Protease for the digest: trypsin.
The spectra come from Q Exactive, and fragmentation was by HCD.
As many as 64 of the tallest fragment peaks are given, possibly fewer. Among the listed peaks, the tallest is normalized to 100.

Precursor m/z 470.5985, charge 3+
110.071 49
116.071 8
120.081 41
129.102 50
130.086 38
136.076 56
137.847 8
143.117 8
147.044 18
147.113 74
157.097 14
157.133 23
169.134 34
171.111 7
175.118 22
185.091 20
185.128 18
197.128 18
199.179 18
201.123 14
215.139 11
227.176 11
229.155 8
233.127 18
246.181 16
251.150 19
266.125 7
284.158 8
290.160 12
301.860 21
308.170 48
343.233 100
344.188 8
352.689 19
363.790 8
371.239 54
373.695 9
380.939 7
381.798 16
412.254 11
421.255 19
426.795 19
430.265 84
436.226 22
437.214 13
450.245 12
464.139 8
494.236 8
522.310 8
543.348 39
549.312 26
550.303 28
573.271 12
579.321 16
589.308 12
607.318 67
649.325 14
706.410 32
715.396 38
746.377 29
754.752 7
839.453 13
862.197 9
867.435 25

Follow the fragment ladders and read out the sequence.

The neutral mass calculated from the precursor m/z 470.5985 and charge 3+ is 1408.774 Da.

Starting from water plus a proton (19.018), the y series reads from the C-terminus:
y1 147.113: +128.095 = K
y2 246.181: +99.068 = V
y3 343.233: +97.052 = P
y4 430.265: +87.032 = S
y5 543.348: +113.083 = L/I
y6 706.410: +163.062 = Y
Interval from the last y ion to the full peptide (MH+): 703.37 = residues not identified by this step

From a start of one proton (1.007), the b ions read from the N-terminal end:
b2 171.111: +170.104 = a gap that fits A + V, or G + L/I (order open)
b3 308.170: +137.059 = H
b4 421.255: +113.085 = L/I
b5 550.303: +129.048 = E
b6 607.318: +57.015 = G
b8 867.435: +260.117 = a gap that fits L/I + M(+15.99), or P + Y (order open)

Given the precursor mass, the b ion at 607.318 and the y ion at 706.410 break bonds that are 97.06 apart: P

Together the steps give [gap 170.104]HLEGPYLSPVK, with each open stretch written as its mass. L stands for leucine or isoleucine, which have the same mass.

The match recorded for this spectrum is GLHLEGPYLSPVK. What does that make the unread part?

- GL: calculated 170.106, observed 170.104
The peptide's calculated mass is 1408.771 Da.

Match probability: 99%
Labelled peaks:
y1: 147.113
y2: 246.181
y3: 343.233
y4: 430.265
y5: 543.348
y6: 706.410
b2: 171.111
b3: 308.170
b4: 421.255
b5: 550.303
b6: 607.318
b7++: 352.689
b8: 867.435
y1-H2O: 129.102
y1-NH3: 130.086
y2-NH3: 229.155
y4-H2O: 412.254
b3-H2O: 290.160
b6-H2O: 589.308
a2: 143.117
a6: 579.321
int. SP-CO: 157.097
int. PV-CO: 169.134
int. SP: 185.091
int. PV: 197.128
int. LS: 201.123
int. LH: 251.150
int. SPV: 284.158
int. HLEG: 437.214
imm H: 110.071
imm Y: 136.076